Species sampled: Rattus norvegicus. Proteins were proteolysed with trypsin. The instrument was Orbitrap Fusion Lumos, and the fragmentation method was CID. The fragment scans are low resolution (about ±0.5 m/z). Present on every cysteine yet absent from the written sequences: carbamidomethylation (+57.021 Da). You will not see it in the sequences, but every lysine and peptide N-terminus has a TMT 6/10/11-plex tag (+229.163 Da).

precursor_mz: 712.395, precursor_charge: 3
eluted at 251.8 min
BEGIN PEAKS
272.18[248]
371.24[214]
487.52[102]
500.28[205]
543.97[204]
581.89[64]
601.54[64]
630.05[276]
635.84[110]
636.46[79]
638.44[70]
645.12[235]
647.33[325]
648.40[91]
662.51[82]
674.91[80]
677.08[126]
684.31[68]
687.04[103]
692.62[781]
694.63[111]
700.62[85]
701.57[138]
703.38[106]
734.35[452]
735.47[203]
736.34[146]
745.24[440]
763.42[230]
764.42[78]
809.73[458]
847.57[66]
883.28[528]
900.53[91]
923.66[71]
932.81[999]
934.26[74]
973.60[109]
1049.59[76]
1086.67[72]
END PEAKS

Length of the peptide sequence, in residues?
16 residues in total.

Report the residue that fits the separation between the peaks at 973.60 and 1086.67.
For a gap of 113.07, the match is leucine or isoleucine (L/I), with residue mass 113.08.

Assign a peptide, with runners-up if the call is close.
VFWTPLLDSLSFEVPR [near certain]

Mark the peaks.
* 272.18 = y2
* 371.24 = y3
* 487.52 = b6^2+
* 500.28 = y4
* 543.97 = b7^2+
* 581.89 = y10^2+
* 601.54 = b8^2+
* 635.84 = b9-18^2+
* 638.44 = y11^2+
* 645.12 = b9^2+
* 647.33 = y5
* 648.40 = y5 13C
* 662.51 = b3
* 687.04 = y12^2+
* 692.62 = b10-18^2+
* 701.57 = b10^2+
* 734.35 = y6
* 745.24 = b11^2+
* 763.42 = b4
* 764.42 = b4 13C
* 809.73 = b12-18^2+
* 847.57 = y7
* 883.28 = b13^2+
* 923.66 = b14-18^2+
* 932.81 = b14^2+
* 973.60 = b6
* 1049.59 = y9
* 1086.67 = b7

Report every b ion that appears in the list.
b3, b4, b6, b7, b8, b9, b10, b11, b13 and b14.

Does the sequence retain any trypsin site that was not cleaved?
It has none.